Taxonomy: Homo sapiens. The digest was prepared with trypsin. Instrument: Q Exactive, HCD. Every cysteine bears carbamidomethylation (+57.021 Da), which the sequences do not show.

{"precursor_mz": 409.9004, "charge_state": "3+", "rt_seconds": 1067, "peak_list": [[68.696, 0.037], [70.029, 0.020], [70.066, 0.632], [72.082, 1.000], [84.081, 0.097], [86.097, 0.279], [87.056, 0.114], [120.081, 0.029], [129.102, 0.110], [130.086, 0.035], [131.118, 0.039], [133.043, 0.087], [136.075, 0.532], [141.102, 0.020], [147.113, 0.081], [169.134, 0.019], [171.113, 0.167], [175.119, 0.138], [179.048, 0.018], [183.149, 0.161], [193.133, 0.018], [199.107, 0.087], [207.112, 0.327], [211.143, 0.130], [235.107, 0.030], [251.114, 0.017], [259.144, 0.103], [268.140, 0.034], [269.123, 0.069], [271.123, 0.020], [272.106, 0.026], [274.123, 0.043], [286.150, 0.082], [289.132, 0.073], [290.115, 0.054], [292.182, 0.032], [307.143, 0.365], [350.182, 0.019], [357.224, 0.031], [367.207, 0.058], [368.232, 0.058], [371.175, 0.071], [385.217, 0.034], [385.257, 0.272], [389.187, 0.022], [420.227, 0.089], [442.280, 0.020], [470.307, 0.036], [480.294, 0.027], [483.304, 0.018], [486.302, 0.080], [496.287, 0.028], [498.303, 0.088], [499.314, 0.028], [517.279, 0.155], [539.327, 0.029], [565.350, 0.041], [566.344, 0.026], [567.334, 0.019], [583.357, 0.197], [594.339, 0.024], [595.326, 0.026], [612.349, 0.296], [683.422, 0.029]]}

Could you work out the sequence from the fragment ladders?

Precursor m/z 409.9004, charge 3+, neutral mass 1226.679 Da.

y ions: C-terminus first, starting mass water plus a proton (19.018):
y1 147.113: +128.095 = K
y2 307.143: +160.030 = C(+57.02)
y3 420.227: +113.084 = L/I
y4 517.279: +97.052 = P
What is left from the last y ion to MH+: 710.41 = an unread stretch

b ions read from the N-terminal end; the starting point is a proton (1.007):
b2 286.150: +285.143 = a gap (could be E + R, or V + W, in either order)
b3 385.217: +99.067 = V
b4 498.303: +113.086 = L/I
b5 612.349: +114.046 = N

Joining the ladders at b 612.349 and y 517.279: 99.07 = V

Combined: <285.143>VLNVPLCK. These steps give only the mass of each gap. I and L are not distinguished.

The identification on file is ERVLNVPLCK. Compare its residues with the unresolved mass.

The gap of 285.143 is ER, calculated 285.144.
Whole peptide: calculated 1226.681 Da, measured 1226.679.

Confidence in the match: almost certain, 99%
Marked peaks: 147.113 = y1 | 307.143 = y2 | 420.227 = y3 | 517.279 = y4 | 259.144 = y4 2+ | 286.150 = b2 | 385.217 = b3 | 498.303 = b4 | 612.349 = b5 | 129.102 = y1-H2O | 130.086 = y1-NH3 | 289.132 = y2-H2O | 290.115 = y2-NH3 | 268.140 = b2-H2O | 269.123 = b2-NH3 | 367.207 = b3-H2O | 480.294 = b4-H2O | 594.339 = b5-H2O | 357.224 = a3 | 470.307 = a4 | 183.149 = int. PL-CO | 211.143 = int. PL | 274.123 = int. LC | 371.175 = int. PLC | 483.304 = int. RVLN | 70.066 = imm P | 72.082 = imm V | 84.081 = imm K-NH3 | 86.097 = imm L/I | 87.056 = imm N | 133.043 = imm C(cam)